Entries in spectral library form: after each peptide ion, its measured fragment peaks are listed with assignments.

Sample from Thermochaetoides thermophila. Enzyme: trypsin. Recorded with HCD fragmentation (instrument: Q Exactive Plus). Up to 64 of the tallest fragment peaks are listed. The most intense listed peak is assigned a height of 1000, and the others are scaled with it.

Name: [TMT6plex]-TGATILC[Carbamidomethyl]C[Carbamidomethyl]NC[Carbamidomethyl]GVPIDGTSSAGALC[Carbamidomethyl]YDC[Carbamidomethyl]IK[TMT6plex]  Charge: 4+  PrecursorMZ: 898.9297
[
- [120.0799, 125]
- [133.0428, 231] imm. C(cam)
- [136.0747, 188] imm. Y
- [173.4662, 885]
- [175.1176, 168]
- [183.1480, 167]
- [230.1696, 512] intact tag
- [248.1797, 509]
- [288.2018, 373]
- [326.1688, 146] internal PID
- [376.2742, 942] y1
- [381.2469, 160]
- [393.7468, 155]
- [435.1084, 111] internal C[Carbamidomethyl]C[Carbamidomethyl]N
- [473.3264, 272]
- [473.7600, 134]
- [487.2972, 130]
- [489.3587, 312] y2
- [560.3239, 320] b4
- [649.3878, 449] y3
- [655.3959, 116] b5-H2O
- [673.4080, 676] b5
- [690.8169, 313]
- [697.0502, 180]
- [709.3931, 113]
- [741.0650, 185]
- [764.4160, 429] y4
- [786.4913, 1000] b6
- [795.0864, 132]
- [795.4258, 247]
- [810.9329, 120]
- [833.1140, 134]
- [857.3946, 124] y14-H2O++
- [872.4744, 139]
- [895.6566, 180]
- [895.8513, 170]
- [896.0591, 201]
- [896.9690, 225]
- [900.7988, 190]
- [905.7124, 267]
- [905.9656, 278]
- [927.4821, 471] y5
- [946.5198, 434] b7
- [966.2394, 111]
- [966.4935, 136]
- [987.5014, 134]
- [995.0408, 126]
- [997.9933, 166]
- [1028.9873, 192] y17++
- [1051.5269, 114]
- [1051.7776, 119]
- [1084.0358, 111]
- [1084.2936, 180]
- [1085.0427, 137]
- [1087.5074, 646] y6
- [1106.5417, 118] b8
- [1200.5872, 310] y7
- [1220.5922, 145] b9
- [1271.6208, 129] y8
- [1272.6250, 171] y8 isotope
- [1328.6443, 293] y9
- [1399.6758, 135] y10
- [1437.6322, 167] b11
- [1536.7043, 217] b12
]
Reliability: 0.99

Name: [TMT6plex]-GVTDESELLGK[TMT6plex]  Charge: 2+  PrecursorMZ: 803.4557
[
- [110.0710, 93]
- [173.1489, 70]
- [173.4626, 97]
- [173.4722, 97]
- [230.1696, 717] intact tag
- [248.1800, 159]
- [271.1391, 93]
- [287.1903, 146] b1
- [315.2584, 55]
- [342.1760, 99]
- [343.2535, 76]
- [358.2639, 220] a2
- [376.2746, 399] y1
- [386.2589, 293] b2
- [413.2132, 55]
- [414.2909, 65]
- [433.2958, 612] y2
- [487.3059, 114] b3
- [534.3441, 87]
- [546.3799, 300] y3
- [553.2711, 62]
- [554.2747, 95]
- [560.3588, 175]
- [602.3338, 678] b4
- [629.3243, 79]
- [647.3826, 107]
- [648.3939, 163]
- [659.4649, 238] y4
- [703.3816, 78] a5
- [718.4284, 98]
- [719.4313, 161]
- [731.3761, 246] b5
- [760.5123, 389]
- [770.9117, 65]
- [771.4152, 120]
- [781.4453, 131]
- [786.4900, 271]
- [788.5135, 118] y5
- [794.4542, 405] prec-H2O++
- [817.4949, 70]
- [818.4070, 130] b6
- [818.4991, 121]
- [875.5402, 262] y6
- [916.5651, 63]
- [917.5693, 146]
- [919.4542, 88] a7
- [947.4509, 430] b7
- [986.5701, 53] y7-H2O
- [1004.5807, 421] y7
- [1032.5420, 60] a8
- [1060.5343, 407] b8
- [1119.6106, 133] y8
- [1173.6176, 323] b9
- [1191.6698, 52]
- [1220.6576, 270] y9
- [1230.6378, 122] b10
- [1248.6526, 82]
- [1319.7164, 67] y10
- [1376.7449, 165]
- [1433.7705, 126]
- [1447.7833, 122]
- [1448.7794, 357]
- [1450.7919, 557]
- [1451.7899, 1000]
]
Reliability: 0.99

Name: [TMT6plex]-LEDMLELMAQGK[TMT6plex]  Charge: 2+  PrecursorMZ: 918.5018
[
- [102.0552, 161] imm. E
- [102.0596, 61]
- [102.1109, 126]
- [102.1153, 53]
- [120.0803, 51]
- [136.0751, 48]
- [159.0913, 48]
- [173.1491, 73]
- [173.4617, 83]
- [173.4713, 143]
- [230.1696, 776] intact tag
- [248.1801, 122]
- [272.1707, 83]
- [315.2576, 159] a1
- [343.2532, 263] b1
- [376.2744, 284] y1
- [417.2039, 76]
- [433.2958, 507] y2
- [444.3010, 59] a2
- [452.7224, 53]
- [472.2954, 269] b2
- [496.2391, 59]
- [522.7516, 89]
- [544.3311, 50] y3-NH3
- [561.3545, 329] y3
- [587.3222, 1000] b3
- [595.7866, 54]
- [632.3912, 415] y4
- [661.3062, 81]
- [718.3619, 389] b4
- [732.3408, 93]
- [763.4308, 413] y5
- [803.4489, 110] a5
- [825.7761, 48]
- [826.1094, 52]
- [831.4472, 365] b5
- [845.4304, 73]
- [876.5153, 462] y6
- [904.4390, 68]
- [909.4984, 213] prec-H2O++
- [909.9948, 305] prec-NH3++
- [932.4959, 69] a6
- [960.4891, 806] b6
- [991.4653, 53]
- [992.4957, 101]
- [1005.5577, 341] y7
- [1045.5822, 88] a7
- [1062.5034, 57]
- [1073.5717, 560] b7
- [1118.6409, 260] y8
- [1120.5552, 111]
- [1204.6119, 394] b8
- [1233.6371, 109]
- [1249.6840, 446] y9
- [1275.6519, 253] b9
- [1292.6738, 63]
- [1364.7054, 176] y10
- [1403.7041, 139] b10
- [1493.7540, 213] y11
- [1606.8274, 97]
- [1663.8639, 65]
- [1678.8701, 163]
- [1679.8759, 189]
- [1680.8812, 320]
]
Reliability: 0.99

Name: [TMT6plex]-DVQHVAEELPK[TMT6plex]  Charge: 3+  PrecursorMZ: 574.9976
[
- [102.0548, 65] imm. E
- [110.0710, 592] imm. H
- [136.0753, 515]
- [173.4675, 211]
- [175.1185, 135]
- [230.1695, 627] intact tag
- [245.0761, 60]
- [248.1800, 529]
- [250.6906, 243]
- [279.0965, 87]
- [303.1766, 103]
- [341.1970, 173]
- [355.1938, 608] b4++
- [376.2746, 460] y1
- [387.2901, 368]
- [390.7315, 72]
- [399.9342, 81]
- [404.7273, 238] b5++
- [432.2182, 74]
- [433.2959, 59]
- [440.2465, 200] b6++
- [444.2662, 62] b2
- [447.2748, 73]
- [447.3110, 78]
- [447.6082, 276]
- [471.2861, 104]
- [472.3084, 91]
- [473.3271, 1000] y2
- [504.7689, 185] b7++
- [505.3172, 141]
- [528.3695, 325]
- [529.2931, 127]
- [542.3344, 128]
- [544.3253, 71] a3
- [545.3018, 165]
- [555.2902, 59] b3-NH3
- [561.3536, 66]
- [562.3378, 92]
- [569.2881, 255] b8++
- [572.3226, 733] b3
- [586.4116, 150] y3
- [601.2836, 85]
- [630.3426, 71]
- [656.3299, 60]
- [658.3348, 410]
- [670.9109, 158]
- [673.3611, 226]
- [691.4371, 71]
- [702.3303, 188]
- [709.3796, 269] b4
- [715.4556, 101] y4
- [757.3999, 224]
- [766.9351, 58]
- [786.4461, 131]
- [801.3964, 107]
- [806.4615, 114]
- [844.4974, 158] y5
- [915.5385, 311] y6
- [920.4630, 69]
- [935.5038, 130]
- [964.4593, 120]
- [990.6039, 56]
- [1030.5150, 170]
- [1193.5665, 61]
]
Reliability: 0.99

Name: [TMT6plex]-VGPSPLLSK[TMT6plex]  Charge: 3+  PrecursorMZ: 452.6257
[
- [173.1280, 13]
- [173.4695, 18]
- [176.1595, 12]
- [183.1488, 91] internal PL-CO
- [210.0867, 13]
- [211.1437, 54] internal PL
- [228.0973, 35]
- [230.1696, 160] intact tag
- [262.6725, 40]
- [271.6781, 23]
- [276.6700, 61]
- [285.6754, 22]
- [285.6938, 19]
- [301.2429, 37] a1
- [311.1987, 28]
- [320.2043, 20]
- [325.1961, 29]
- [329.2376, 96] b1
- [334.2011, 20]
- [343.2539, 16]
- [376.2746, 334] y1
- [386.2589, 194] b2
- [393.2328, 19]
- [400.2749, 16]
- [433.2961, 89]
- [445.2965, 26] y2-H2O
- [447.3120, 30]
- [462.3037, 40]
- [463.3065, 1000] y2
- [473.2909, 23]
- [473.3278, 49]
- [475.2313, 37]
- [475.3417, 14]
- [483.3116, 19] b3
- [501.3231, 20]
- [506.3176, 19]
- [523.3426, 18]
- [540.3335, 21]
- [542.3488, 176] a4
- [546.3804, 76]
- [547.3425, 56]
- [551.3304, 29]
- [552.3331, 662] b4-H2O
- [558.3804, 53] y3-H2O
- [569.3409, 41]
- [570.3431, 972] b4
- [572.3565, 88]
- [573.3675, 20]
- [575.3866, 26]
- [576.3903, 652] y3
- [596.2947, 17]
- [605.3963, 24]
- [612.3911, 34]
- [615.3652, 80]
- [617.4164, 13]
- [630.4019, 32]
- [671.4632, 15] y4-H2O
- [685.4440, 34]
- [689.4750, 138] y4
- [714.4714, 13]
- [752.4857, 224] a6
- [779.4779, 18]
- [780.4805, 354] b6
- [786.5270, 23] y5
]
Reliability: 0.99